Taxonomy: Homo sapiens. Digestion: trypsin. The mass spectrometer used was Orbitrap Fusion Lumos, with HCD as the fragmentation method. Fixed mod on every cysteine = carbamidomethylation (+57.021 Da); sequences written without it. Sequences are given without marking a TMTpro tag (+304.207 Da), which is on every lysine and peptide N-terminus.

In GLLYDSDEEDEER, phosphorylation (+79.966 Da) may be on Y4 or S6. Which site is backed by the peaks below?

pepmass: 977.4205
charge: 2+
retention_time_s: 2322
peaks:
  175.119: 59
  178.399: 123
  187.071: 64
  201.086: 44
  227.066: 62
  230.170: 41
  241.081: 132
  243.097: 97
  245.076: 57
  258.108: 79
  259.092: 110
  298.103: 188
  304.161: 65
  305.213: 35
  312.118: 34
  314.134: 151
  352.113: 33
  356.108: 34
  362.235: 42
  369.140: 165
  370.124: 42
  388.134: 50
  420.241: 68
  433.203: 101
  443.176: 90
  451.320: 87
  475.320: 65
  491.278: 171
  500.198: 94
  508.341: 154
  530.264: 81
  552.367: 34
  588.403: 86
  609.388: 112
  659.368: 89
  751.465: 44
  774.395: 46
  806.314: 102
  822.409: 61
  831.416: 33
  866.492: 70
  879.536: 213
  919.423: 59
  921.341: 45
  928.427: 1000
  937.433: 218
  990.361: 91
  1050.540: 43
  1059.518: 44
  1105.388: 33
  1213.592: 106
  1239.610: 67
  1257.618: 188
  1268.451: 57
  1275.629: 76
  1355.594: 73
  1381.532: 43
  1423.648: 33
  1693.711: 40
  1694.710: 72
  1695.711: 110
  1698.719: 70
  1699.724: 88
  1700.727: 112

So it is S6: GLLYDS(ph)DEEDEER. The ions b4 at 751.465 and b5 at 866.492 fit S6 and not Y4.

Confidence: 99%
Assignments:
175.119 y1 +R
304.161 y2 +E
433.203 y3 +E
806.314 y6 +EED
921.341 y7 +D
362.235 b1 +G
475.320 b2 +L
588.403 b3 +L
751.465 b4 +Y
866.492 b5 +D
990.361 y8-H3PO4
1105.388 y9-H3PO4
1268.451 y10-H3PO4
1381.532 y11-H3PO4
1050.540 b7-H3PO4
1423.648 b10-H3PO4
928.427 p-H3PO4 2+
305.213 cleaved tag